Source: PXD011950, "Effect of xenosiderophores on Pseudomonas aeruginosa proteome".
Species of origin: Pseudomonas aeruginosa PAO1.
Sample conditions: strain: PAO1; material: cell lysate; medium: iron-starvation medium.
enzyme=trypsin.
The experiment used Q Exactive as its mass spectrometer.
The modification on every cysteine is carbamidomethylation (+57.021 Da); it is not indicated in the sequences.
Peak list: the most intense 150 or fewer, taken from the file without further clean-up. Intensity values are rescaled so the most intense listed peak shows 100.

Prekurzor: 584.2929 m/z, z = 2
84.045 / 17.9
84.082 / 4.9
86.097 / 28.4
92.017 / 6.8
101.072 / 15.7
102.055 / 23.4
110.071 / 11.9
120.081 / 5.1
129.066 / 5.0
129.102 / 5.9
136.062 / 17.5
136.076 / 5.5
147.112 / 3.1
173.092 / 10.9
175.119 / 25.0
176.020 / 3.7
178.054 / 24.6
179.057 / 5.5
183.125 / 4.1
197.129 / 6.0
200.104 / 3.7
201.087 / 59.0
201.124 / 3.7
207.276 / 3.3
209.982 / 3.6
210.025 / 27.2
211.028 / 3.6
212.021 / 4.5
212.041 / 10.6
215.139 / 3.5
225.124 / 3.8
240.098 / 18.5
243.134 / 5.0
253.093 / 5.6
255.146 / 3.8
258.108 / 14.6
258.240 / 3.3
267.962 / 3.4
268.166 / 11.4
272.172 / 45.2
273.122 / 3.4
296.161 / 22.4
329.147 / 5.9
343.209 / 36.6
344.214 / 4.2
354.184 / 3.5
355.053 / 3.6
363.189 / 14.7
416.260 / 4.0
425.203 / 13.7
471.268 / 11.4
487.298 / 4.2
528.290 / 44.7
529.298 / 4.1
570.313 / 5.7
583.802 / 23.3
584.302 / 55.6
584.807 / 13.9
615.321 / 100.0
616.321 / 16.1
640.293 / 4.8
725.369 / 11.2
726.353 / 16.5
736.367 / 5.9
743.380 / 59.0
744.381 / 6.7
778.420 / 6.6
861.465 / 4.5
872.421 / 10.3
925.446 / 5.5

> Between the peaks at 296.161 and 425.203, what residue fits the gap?
That is a gap of 129.042, so it matches glutamate (E) (residue mass 129.043).

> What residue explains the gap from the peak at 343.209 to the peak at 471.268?
Observed 128.059, residue mass 128.059, matched to glutamine (Q).

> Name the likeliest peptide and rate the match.
#1 (-17.03)-QLAEQSGQAPR [99%]

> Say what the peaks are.
175.119 y1
272.172 y2
343.209 y3
471.268 y4
528.290 y5
615.321 y6
743.380 y7
872.421 y8
225.124 b2
296.161 b3
425.203 b4
640.293 b6
255.146 y2-NH3
725.369 y7-H2O
726.353 y7-NH3
363.189 y7-H2O²⁺
925.446 y9-H2O
84.045 a1
197.129 a2
268.166 a3
173.092 int. AE-CO
200.104 int. QA
201.087 int. AE
240.098 int. EQ-H2O
258.108 int. EQ
273.122 int. QSG
329.147 int. AEQ
86.097 imm L/I
101.072 imm Q
102.055 imm E
344.214 y3 M+1
529.298 y5 M+1
616.321 y6 M+1
744.381 y7 M+1